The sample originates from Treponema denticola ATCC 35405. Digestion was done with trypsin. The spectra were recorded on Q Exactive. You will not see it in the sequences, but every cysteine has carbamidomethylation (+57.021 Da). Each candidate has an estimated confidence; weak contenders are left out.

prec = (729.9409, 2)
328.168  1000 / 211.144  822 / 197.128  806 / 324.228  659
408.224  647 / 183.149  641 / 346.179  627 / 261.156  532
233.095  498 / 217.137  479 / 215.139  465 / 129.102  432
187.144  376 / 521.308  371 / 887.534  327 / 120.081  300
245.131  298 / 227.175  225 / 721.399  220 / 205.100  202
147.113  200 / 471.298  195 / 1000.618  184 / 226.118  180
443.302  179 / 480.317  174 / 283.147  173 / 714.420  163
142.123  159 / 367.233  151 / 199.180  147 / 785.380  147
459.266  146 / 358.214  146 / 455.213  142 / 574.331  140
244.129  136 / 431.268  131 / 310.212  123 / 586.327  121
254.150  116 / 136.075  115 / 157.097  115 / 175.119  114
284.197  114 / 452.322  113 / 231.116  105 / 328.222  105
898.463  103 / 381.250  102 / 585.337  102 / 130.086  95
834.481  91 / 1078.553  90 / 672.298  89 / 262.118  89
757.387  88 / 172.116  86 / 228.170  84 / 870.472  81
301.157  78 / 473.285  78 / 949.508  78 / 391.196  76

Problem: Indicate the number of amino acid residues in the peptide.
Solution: 13 residues long.

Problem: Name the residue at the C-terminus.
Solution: K, that is, lysine.

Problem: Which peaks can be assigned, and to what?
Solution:
y1 +K: 147.11
y2 +N: 261.16
y3 +F: 408.22
y4 +L: 521.31
y8: 887.53
y9 +L: 1000.62
b2 +IT: 215.14
b3 +M: 346.18
b4 +L: 459.27
y1-18: 129.10
y1-17: 130.09
y2-17: 244.13
y3-17: 391.20
y6-17: 714.42
b2-18: 197.13
b3-18: 328.17
a2: 187.14
a4: 431.27
int GV: 157.10
int PL-28: 183.15
int LL-28: 199.18
int TM-28: 205.10
int PL: 211.14
int ML-28: 217.14
int LL: 227.18
int TM: 233.10
int ML: 245.13
int GVP: 254.15
int FN: 262.12
int LLG: 284.20
int VPL: 310.21
int PLL: 324.23
int MLL: 358.21
int LGVP: 367.23
int PLLF: 471.30
int PLLFN: 585.34
immonium F: 120.08

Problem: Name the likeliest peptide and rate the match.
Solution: ITMLLGVPLLFNK, probability 99%

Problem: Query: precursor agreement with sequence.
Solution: Calc. m/z 729.9413, error -0.5 ppm.

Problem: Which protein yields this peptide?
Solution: Long-chain-fatty-acid--CoA ligase, putative (TDE_0942, Q73P57), residues 271 to 283.

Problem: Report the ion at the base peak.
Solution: The peak at m/z 328.168 is the ion b3-18, which here means the first 3 residues (ITM), charge 1+ after loss of water.

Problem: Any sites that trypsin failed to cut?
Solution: Missed cleavages: none.